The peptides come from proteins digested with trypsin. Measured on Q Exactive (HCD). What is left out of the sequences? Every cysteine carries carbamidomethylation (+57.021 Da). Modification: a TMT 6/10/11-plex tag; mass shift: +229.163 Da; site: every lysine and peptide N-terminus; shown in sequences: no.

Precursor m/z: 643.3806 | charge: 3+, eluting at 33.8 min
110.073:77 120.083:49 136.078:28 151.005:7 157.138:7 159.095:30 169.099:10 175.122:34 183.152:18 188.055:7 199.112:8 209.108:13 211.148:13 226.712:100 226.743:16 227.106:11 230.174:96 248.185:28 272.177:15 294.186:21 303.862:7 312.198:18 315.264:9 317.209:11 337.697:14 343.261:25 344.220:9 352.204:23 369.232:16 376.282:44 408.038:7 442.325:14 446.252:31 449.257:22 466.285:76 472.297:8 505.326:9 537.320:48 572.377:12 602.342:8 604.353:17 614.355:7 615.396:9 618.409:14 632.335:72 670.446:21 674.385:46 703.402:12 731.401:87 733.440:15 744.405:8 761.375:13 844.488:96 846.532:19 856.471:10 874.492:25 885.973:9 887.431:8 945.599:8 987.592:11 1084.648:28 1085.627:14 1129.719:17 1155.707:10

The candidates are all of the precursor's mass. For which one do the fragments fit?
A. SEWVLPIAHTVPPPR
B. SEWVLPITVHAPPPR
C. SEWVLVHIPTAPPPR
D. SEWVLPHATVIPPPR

Selected: B, SEWVLPITVHAPPPR.

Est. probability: 99%
Annotation: {"175.122": "y1", "272.177": "y2", "369.232": "y3", "466.285": "y4", "537.320": "y5", "674.385": "y6", "337.697": "y6(2+)", "874.492": "y8", "987.592": "y9", "1084.648": "y10", "317.209": "b1", "446.252": "b2", "632.335": "b3", "731.401": "b4", "844.488": "b5", "352.204": "y3-17", "449.257": "y4-17", "733.440": "y13-17(2+)", "703.402": "a4", "169.099": "internal AP", "183.152": "internal LP-28", "209.108": "internal HA", "211.148": "internal LP", "294.186": "internal PIT-18", "312.198": "internal PIT", "110.073": "immonium H", "159.095": "immonium W", "230.174": "cleaved tag"}